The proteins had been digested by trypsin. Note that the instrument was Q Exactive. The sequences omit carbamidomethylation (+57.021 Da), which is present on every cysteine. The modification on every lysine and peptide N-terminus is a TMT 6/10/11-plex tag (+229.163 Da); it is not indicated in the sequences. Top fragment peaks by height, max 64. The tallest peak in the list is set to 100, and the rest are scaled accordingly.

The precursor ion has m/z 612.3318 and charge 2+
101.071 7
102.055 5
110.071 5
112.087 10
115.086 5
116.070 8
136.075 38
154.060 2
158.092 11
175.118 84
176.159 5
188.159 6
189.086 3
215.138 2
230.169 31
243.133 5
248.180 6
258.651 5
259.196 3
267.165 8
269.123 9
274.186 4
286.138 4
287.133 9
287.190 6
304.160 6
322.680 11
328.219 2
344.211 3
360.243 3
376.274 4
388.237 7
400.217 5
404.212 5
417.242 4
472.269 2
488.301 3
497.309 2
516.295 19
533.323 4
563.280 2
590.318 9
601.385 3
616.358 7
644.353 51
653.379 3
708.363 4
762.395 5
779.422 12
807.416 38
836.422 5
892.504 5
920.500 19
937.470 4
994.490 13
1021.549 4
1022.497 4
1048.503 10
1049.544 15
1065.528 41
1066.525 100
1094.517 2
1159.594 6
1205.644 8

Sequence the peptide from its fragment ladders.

From precursor m/z 612.3318 and charge 2+, the neutral mass comes to 1222.649 Da.

y ions, from the C-terminus, starting at water plus a proton (19.018):
y1 175.118: +156.100 = R
y2 304.160: +129.042 = E
y3 417.242: +113.082 = L/I
y5 708.363: +291.121 = maybe Q + Y; order not shown
y6 836.422: +128.059 = Q
y7 937.470: +101.048 = T
Mass difference, last y ion to MH+: 286.19 = G with the terminal +229.16

From the N-terminus, the b series, with one proton (1.007) as its origin:
b1 287.190: +286.183 = G with the terminal +229.16
b2 388.237: +101.047 = T
b3 516.295: +128.058 = Q
b4 644.353: +128.058 = Q
b5 807.416: +163.063 = Y
b6 920.500: +113.084 = L/I
b7 1049.544: +129.044 = E
Subtract the last b ion from the whole peptide (MH+, less water): 156.10 = R

Sequence matched: GTQQYLER (theoretical mass 1222.651 Da). These steps cannot tell L from I.

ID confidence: 99%
Identified fragments: Imm-Q (101.071), Imm-E (102.055), Imm-R-17 (112.087), Imm-Y (136.075), y1-17 (158.092), y1 (175.118), internal LE-28 (215.138), tag ion (230.169), internal LE (243.133), a1 (259.196), y2-17 (287.133), b1 (287.190), y2 (304.160), a2 (360.243), b2 (388.237), y3-17 (400.217), y3 (417.242), a3 (488.301), b3 (516.295), y4-17 (563.280), a4 (616.358), b4 (644.353), y5 (708.363), a5 (779.422), b5 (807.416), y6 (836.422), a6 (892.504), b6 (920.500), y7 (937.470), a7 (1021.549), b7 (1049.544)